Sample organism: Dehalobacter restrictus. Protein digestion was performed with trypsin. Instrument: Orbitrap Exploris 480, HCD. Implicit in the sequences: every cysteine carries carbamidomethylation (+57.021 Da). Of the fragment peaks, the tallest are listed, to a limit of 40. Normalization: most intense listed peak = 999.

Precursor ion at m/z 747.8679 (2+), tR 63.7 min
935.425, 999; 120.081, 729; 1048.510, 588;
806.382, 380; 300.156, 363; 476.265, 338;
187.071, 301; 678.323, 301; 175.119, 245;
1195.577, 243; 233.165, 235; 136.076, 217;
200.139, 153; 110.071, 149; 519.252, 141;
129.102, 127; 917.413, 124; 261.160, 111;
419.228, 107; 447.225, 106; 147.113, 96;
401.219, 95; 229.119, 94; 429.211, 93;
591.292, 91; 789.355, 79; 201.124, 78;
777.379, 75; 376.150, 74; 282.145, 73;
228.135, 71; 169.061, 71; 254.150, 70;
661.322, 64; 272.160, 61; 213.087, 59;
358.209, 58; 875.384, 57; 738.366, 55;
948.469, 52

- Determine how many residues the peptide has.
  It has 13 residues.

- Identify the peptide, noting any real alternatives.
  EGLFIEQSDGMLR 99%

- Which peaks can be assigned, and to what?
  120.081 = imm. F, 169.061 = b2-H2O, 175.119 = y1, 187.071 = b2, 233.165 = int(LF-CO), 261.160 = int(LF), 272.160 = a3, 282.145 = b3-H2O, 300.156 = b3, 419.228 = a4, 429.211 = b4-H2O, 447.225 = b4, 476.265 = y4, 591.292 = y5, 678.323 = y6, 789.355 = y7-NH3, 806.382 = y7, 917.413 = y8-H2O, 935.425 = y8, 1048.510 = y9, 1195.577 = y10

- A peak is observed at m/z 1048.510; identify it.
  m/z 1048.510 is due to y9, that is, the last 9 residues (IEQSDGMLR), charge 1+.